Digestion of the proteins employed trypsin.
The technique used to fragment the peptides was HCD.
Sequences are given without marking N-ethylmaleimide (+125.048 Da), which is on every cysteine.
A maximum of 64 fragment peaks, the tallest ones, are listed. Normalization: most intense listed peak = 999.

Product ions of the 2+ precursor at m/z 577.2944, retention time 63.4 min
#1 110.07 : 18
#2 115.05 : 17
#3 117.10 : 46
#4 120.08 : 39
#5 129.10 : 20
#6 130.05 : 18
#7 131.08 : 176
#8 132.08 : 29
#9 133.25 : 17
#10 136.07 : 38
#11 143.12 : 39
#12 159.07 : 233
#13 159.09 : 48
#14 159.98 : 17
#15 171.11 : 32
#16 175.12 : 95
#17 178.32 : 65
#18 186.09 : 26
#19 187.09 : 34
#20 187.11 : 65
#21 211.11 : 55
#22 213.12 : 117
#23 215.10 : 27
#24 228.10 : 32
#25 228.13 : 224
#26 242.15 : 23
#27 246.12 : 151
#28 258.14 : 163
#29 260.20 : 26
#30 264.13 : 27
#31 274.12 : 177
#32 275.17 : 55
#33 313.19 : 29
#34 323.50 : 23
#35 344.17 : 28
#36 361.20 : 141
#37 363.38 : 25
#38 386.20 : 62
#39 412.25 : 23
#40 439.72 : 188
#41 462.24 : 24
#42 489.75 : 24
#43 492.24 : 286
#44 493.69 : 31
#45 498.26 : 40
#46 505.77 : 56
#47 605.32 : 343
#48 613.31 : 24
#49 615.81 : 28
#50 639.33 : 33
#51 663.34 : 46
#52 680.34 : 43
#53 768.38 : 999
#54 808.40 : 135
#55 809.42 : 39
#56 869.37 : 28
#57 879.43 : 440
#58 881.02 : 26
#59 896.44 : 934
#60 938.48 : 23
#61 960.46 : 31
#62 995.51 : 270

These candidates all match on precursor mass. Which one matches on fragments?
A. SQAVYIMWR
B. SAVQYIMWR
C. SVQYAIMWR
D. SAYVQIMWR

B, peptide SAVQYIMWR.

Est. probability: 99%
Assigned peaks:
y(5): 768.38
y(6): 896.44
y(4): 605.32
y(3): 492.24
y(7): 995.51
b(2): 159.07
int(VQ): 228.13
a(2): 131.08
b(3): 258.14
y(2): 361.20
y(1): 175.12
b(4): 386.20
immonium W: 159.09
y(7)^2: 498.26
int(AV-CO): 143.12
immonium Y: 136.07
int(AV): 171.11
y(2)-NH3: 344.17
y(7)-NH3^2: 489.75